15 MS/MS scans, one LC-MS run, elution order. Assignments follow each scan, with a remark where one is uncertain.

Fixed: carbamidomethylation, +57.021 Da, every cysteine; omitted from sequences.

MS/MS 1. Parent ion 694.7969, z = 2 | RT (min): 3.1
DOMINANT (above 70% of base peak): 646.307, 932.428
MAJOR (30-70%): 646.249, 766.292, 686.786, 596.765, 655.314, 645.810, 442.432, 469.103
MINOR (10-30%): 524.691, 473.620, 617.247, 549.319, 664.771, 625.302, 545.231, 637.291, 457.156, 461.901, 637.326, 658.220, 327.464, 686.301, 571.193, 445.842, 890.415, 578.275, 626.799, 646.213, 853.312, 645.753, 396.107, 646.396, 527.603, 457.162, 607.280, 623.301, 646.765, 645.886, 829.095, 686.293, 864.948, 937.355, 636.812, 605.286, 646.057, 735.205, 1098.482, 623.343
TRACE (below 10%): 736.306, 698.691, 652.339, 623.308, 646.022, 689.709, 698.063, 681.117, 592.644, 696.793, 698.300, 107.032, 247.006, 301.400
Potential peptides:
#1 Y(ph)GRPPDSHHSR, probability 0.90
Ions assigned:
457.162: b3
605.286: y5-H2O
623.301: y5
645.810: precursor-H3PO4^2
686.293: precursor-NH3^2
766.292: b6
853.312: b7
932.428: y8

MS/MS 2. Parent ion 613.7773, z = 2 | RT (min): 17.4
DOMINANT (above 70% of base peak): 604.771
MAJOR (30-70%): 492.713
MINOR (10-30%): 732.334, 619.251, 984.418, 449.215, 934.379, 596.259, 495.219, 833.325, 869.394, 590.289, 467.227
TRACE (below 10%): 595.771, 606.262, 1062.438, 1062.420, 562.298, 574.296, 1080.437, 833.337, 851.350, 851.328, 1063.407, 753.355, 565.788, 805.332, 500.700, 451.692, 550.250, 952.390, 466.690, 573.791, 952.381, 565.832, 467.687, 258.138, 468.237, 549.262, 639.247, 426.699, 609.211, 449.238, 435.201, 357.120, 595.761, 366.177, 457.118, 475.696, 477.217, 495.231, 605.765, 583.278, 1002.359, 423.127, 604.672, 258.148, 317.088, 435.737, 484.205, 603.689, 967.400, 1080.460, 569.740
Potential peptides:
#1 EIDHIY(ph)TQK, probability 0.99
Ions assigned:
258.148: y2-NH3
357.120: int IY(ph)
366.177: int IDH
435.201: y6^2
467.227: a4
467.687: b7-H2O^2
477.217: b4-H2O
484.205: y7-NH3^2
492.713: y7^2
495.219: b4
549.262: y8^2
590.289: b5-H2O
604.771: precursor-H2O^2
609.211: int DHIY(ph)
619.251: y4
732.334: y5
833.325: b6-H2O
851.328: b6
869.394: y6
934.379: b7-H2O
952.381: b7
967.400: y7-NH3
984.418: y7
1062.438: b8-H2O
1063.407: b8-NH3
1080.437: b8
1080.460: y8-NH3

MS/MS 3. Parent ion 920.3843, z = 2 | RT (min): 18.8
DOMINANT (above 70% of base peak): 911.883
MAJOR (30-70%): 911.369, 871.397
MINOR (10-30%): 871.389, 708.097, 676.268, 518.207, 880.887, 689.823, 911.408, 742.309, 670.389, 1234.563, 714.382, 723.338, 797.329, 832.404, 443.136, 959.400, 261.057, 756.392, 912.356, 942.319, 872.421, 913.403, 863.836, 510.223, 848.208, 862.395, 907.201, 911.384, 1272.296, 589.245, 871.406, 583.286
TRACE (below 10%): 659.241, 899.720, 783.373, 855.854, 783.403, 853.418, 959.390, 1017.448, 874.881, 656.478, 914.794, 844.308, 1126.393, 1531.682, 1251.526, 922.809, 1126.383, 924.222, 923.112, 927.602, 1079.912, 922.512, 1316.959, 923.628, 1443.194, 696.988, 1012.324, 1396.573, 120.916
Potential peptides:
#1 EVESRLS(ph)PGESAY(ph)QK, probability 0.90
Ions assigned:
443.136: int AY(ph)Q
518.207: y3
583.286: b5-H2O
589.245: y4
659.241: y5-NH3
676.268: y5
714.382: b6
783.403: b7-H3PO4
797.329: y13-H2O^2
844.308: y7-H2O
855.854: y14^2
871.397: precursor-H3PO4^2
911.369: precursor-H2O^2
911.883: precursor-NH3^2
959.390: y8
1017.448: b9-H2O
1126.383: y9
1251.526: b11

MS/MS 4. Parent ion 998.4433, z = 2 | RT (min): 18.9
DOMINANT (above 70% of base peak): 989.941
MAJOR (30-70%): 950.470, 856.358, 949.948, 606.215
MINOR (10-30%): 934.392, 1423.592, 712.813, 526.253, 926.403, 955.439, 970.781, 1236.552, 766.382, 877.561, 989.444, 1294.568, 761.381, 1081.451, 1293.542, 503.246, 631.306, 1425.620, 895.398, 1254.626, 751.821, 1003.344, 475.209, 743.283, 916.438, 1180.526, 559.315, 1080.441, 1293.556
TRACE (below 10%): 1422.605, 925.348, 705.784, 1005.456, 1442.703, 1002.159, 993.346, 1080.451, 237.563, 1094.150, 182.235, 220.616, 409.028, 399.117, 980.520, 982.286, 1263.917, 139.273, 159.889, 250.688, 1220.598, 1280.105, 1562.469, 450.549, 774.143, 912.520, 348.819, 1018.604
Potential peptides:
#1 TSSAQVEGGVHSLHSY(ph)EK, probability 0.85
#2 another sequence or form, probability 0.15
Ions assigned:
475.209: b5
606.215: y4
743.283: y5
856.358: y6
895.398: y16-H2O^2
916.438: b10
989.444: precursor-H2O^2
989.941: precursor-NH3^2
1080.451: y8
1236.552: y10
1293.556: y11
1422.605: y12

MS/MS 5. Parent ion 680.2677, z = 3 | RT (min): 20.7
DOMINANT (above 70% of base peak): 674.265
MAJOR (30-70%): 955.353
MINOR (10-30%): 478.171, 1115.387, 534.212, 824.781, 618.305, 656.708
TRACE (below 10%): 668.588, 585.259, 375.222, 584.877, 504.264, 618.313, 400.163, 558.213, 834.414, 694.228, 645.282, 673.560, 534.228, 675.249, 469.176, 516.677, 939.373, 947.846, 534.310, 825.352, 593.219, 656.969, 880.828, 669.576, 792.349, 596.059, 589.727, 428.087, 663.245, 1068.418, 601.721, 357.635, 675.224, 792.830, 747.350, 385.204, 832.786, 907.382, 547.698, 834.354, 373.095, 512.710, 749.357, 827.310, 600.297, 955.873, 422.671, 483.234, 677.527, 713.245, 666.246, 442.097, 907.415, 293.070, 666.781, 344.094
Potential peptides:
#1 QY(ph)SDRLECCENEVEK, probability 0.98
Ions assigned:
344.094: a2
375.222: y3
442.097: b3-NH3
504.264: y4
534.212: y8^2
589.727: y9-H2O^2
600.297: y5-H2O
618.313: y5
674.265: precursor-H2O^3
747.350: y6
825.352: y13-H2O^2
832.786: b12^2
834.354: y13^2
907.382: y7
955.353: b7-NH3
955.873: y14^2
1115.387: b8-NH3

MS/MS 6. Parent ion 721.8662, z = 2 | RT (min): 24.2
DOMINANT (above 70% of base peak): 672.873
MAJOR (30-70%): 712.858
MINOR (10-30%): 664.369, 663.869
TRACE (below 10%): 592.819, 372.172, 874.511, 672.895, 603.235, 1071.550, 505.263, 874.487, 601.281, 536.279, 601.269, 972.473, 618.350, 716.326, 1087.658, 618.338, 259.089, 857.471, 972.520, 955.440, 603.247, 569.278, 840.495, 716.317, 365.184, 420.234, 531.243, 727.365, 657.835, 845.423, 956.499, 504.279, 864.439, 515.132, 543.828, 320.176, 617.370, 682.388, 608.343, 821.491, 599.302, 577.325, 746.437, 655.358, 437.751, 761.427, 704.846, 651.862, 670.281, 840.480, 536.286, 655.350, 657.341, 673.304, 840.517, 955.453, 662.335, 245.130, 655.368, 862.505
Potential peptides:
#1 EELVQKLS(ph)STTK, probability 0.40
#2 EELVQKLSS(ph)TTK, probability 0.30
#3 EELVQKLSSTT(ph)K, probability 0.15
#4 EELVQKLSST(ph)TK, probability 0.10
The doubt is over which residue is modified.
Ions assigned under the best match:
259.089: b2
372.172: b3
437.751: y8-H3PO4^2
505.263: y5-H3PO4
536.279: y9^2
543.828: y10-H3PO4^2
592.819: y10^2
599.302: b5
603.235: y5
608.343: y11-H3PO4^2
618.350: y6-H3PO4
657.341: y11^2
672.873: precursor-H3PO4^2
712.858: precursor-H2O^2
716.326: y6
746.437: y7-H3PO4
840.480: b7
874.511: y8-H3PO4
955.453: y8-NH3
972.473: y8
1071.550: y9

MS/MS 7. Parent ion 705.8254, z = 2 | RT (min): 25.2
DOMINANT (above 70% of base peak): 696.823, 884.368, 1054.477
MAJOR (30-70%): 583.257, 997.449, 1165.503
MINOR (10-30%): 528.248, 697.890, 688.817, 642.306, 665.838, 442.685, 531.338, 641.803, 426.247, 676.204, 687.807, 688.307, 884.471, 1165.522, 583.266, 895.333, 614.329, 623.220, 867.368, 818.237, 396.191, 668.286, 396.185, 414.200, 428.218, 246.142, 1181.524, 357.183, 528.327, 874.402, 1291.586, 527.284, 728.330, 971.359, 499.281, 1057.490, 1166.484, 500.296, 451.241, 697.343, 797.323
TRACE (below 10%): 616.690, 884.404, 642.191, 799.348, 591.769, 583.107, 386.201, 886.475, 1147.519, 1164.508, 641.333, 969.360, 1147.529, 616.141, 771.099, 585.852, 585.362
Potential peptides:
#1 EVQGISEHY(ph)LR, probability 0.99
Ions assigned:
357.183: b3
386.201: a4
396.185: b4-H2O
414.200: b4
442.685: y6^2
527.284: b5
583.257: y9-NH3^2
591.769: y9^2
623.220: int EHY(ph)L
668.286: y4
696.823: precursor-H2O^2
797.323: y5
884.368: y6
997.449: y7
1054.477: y8
1164.508: y9-H2O
1165.503: y9-NH3

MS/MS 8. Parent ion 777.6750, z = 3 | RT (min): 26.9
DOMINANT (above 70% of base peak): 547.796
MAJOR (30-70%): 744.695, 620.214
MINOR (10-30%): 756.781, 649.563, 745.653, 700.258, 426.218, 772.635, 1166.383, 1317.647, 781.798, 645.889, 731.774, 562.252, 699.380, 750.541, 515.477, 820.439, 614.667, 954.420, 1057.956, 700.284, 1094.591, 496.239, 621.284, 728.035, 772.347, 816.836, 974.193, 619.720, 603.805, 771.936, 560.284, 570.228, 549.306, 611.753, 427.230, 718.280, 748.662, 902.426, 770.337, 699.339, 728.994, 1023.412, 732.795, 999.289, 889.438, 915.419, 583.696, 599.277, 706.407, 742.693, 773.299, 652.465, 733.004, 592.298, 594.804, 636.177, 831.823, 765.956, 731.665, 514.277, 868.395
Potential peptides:
#1 EM(ox)AHGS(ph)QEAEAPGAVAGAAEVPR, probability 0.60
#2 another sequence or form, probability 0.40
Ions assigned:
547.796: y12^2
570.228: b11-H3PO4^2
583.696: b10^2
699.380: y7
731.774: b14^2
816.836: b16^2
915.419: y19-NH3^2
1094.591: y12
1166.383: b10

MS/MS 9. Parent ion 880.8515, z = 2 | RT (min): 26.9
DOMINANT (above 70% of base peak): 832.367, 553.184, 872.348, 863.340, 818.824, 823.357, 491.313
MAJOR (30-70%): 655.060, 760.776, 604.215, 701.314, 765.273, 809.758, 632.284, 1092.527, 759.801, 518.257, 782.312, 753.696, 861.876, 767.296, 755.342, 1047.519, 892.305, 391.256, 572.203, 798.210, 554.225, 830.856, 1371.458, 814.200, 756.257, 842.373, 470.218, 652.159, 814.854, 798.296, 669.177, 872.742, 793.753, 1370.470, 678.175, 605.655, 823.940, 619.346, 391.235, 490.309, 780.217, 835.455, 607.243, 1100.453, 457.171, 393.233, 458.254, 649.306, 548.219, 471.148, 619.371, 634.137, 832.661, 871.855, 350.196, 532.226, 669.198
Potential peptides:
#1 ENET(ph)DEENTEVMIK, probability 0.90
Ions assigned:
391.235: y3
490.309: y4
619.346: y5
652.159: b5-NH3
669.177: b5
780.217: b6-H2O
798.210: b6
871.855: precursor-H2O^2
872.348: precursor-NH3^2
1092.527: y9
1370.470: b11

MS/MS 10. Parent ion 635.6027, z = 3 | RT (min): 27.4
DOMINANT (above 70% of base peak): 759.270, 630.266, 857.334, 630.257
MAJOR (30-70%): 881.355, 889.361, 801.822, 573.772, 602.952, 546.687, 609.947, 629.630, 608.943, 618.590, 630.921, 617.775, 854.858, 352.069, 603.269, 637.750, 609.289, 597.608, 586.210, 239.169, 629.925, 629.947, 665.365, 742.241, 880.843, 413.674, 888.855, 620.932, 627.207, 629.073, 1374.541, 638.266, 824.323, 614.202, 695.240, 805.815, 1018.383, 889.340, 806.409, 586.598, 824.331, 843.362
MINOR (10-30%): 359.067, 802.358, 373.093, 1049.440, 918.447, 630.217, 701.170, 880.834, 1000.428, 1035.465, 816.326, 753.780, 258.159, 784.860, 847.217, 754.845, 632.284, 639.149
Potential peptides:
#1 KEY(ph)EEIMRDY(ph)IQK, probability 0.90
Ions assigned:
573.772: y8^2
602.952: precursor-H3PO4^3
629.925: precursor-NH3^3
630.217: b4
630.257: precursor-NH3^3+i
637.750: b9^2
742.241: b5-NH3
759.270: b5
824.331: y11^2
888.855: y12^2
889.361: y12^2+i

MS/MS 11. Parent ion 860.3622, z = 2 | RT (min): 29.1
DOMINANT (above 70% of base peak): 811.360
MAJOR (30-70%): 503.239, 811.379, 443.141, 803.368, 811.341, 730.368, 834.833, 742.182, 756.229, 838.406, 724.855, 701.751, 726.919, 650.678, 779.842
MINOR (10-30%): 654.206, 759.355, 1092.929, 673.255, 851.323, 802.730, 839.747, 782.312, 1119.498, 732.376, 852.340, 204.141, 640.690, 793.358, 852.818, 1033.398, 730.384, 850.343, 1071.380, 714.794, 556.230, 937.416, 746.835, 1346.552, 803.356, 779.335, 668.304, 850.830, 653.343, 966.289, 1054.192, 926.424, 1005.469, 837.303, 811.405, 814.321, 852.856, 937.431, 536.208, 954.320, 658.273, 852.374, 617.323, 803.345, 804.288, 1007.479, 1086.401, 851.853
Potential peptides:
#1 S(ph)SSLNSGNYLNPACR, probability 0.35
#2 SSSLNS(ph)GNYLNPACR, probability 0.30
#3 SSS(ph)LNSGNYLNPACR, probability 0.15
#4 SS(ph)SLNSGNYLNPACR, probability 0.05
The doubt is over which residue is modified.
Ions assigned under the best match:
503.239: y4
730.368: y6
811.379: precursor-H3PO4^2
851.853: precursor-NH3^2
1005.469: b10-H3PO4
1007.479: y8
1086.401: b10-NH3
1119.498: b11-H3PO4

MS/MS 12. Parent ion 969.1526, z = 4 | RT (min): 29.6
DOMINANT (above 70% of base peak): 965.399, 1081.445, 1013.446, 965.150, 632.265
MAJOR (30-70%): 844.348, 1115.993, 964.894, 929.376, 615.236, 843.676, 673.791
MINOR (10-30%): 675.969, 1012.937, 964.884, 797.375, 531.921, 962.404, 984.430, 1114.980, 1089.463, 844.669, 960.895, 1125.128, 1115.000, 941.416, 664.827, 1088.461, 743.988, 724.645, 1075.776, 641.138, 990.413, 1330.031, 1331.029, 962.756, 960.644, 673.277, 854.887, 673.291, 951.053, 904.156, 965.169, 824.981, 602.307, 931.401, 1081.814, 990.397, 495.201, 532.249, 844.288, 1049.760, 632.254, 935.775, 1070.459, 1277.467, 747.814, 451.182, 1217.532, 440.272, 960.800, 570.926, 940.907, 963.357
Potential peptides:
#1 QGSGSSQPMEVQEGY(ph)GFGSGDDPY(ph)SSAEPHVSGVKR, probability 0.90
Ions assigned:
531.921: y14^3
615.236: b7-NH3
632.265: b7
724.645: y20^3
797.375: y14^2
843.676: y23^3
854.887: y15^2
929.376: y25^3
940.907: y17^2
941.416: y17^2+i
962.404: y26^3
964.894: precursor-NH3^4
965.150: precursor-NH3^4+i
965.399: precursor-NH3^4+2i
984.430: y18^2
1012.937: y19^2
1070.459: b11-H2O
1081.445: y29^3
1088.461: b11
1089.463: b11+i
1114.980: y21^2

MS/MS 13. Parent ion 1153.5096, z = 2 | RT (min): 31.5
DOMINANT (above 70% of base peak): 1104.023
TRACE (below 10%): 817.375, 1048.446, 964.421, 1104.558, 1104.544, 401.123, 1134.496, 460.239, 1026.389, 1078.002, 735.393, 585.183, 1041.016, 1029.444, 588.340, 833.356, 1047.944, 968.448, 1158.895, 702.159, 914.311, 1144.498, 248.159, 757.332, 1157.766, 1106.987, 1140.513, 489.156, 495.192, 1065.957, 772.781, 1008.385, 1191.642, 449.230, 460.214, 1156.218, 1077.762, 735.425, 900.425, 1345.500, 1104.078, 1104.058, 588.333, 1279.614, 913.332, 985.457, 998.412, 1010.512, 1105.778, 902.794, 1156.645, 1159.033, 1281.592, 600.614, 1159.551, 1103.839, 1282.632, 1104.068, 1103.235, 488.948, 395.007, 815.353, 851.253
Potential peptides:
#1 DPPES(ph)IGGPGGTGGGGSGGGKREDK, probability 0.35
#2 DPPESIGGPGGT(ph)GGGGSGGGKREDK, probability 0.15
#3 DPPESIGGPGGTGGGGS(ph)GGGKREDK, probability 0.10
#4 VIS(ph)DSESDIGGSDVEFKPDTK picked at isotope +1, probability 0.10
#5 another sequence or form, probability 0.30
Ions assigned under the best match:
1026.389: b11-H2O
1104.544: y12
1144.498: precursor-H2O^2

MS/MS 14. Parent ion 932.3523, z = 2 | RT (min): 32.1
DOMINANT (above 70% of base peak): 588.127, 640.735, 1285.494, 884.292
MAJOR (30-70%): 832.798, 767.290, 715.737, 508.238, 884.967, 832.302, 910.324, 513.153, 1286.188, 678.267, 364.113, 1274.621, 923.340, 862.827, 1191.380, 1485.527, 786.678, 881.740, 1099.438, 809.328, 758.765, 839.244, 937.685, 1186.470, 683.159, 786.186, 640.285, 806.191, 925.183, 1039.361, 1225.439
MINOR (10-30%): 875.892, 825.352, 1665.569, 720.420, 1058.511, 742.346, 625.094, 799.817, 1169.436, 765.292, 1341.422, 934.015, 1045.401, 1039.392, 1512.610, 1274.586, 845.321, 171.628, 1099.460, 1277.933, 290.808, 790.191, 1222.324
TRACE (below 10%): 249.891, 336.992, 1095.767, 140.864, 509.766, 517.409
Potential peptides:
#1 TVFY(ph)SSCNDAMEMTK, probability 0.99
Ions assigned:
508.238: y4
678.267: b5
758.765: y12^2
765.292: b6
825.352: y7
832.302: y13^2
832.798: y13^2+i
923.340: precursor-H2O^2
1039.361: b8
1099.438: y9
1169.436: y10-NH3
1186.470: y10
1225.439: b10
1485.527: b12

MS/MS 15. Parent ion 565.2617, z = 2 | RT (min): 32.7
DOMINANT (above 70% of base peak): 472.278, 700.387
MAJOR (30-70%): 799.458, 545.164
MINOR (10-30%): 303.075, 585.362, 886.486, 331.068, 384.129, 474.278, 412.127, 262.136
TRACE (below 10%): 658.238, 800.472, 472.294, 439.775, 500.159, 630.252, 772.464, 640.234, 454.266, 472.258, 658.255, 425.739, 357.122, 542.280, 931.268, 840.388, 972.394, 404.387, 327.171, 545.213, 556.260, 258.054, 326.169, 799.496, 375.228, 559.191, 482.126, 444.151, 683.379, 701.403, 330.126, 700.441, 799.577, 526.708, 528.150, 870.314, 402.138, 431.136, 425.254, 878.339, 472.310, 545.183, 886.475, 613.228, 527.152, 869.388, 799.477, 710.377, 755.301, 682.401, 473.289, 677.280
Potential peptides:
#1 Y(ph)SVDIPLDK, probability 0.99
Ions assigned:
262.136: y2
303.075: a2
326.169: int DIP
331.068: b2
375.228: y3
402.138: a3
412.127: b3-H2O
454.266: y4-H2O
472.278: y4
527.152: b4-H2O
545.164: b4
556.260: precursor-H2O^2
585.362: y5
630.252: a5
640.234: b5-H2O
658.255: b5
700.387: y6
755.301: b6
799.458: y7
886.486: y8

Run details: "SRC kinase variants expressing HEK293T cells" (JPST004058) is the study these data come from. In terms of species, the sample is from Homo sapiens. Protein digestion was performed with trypsin.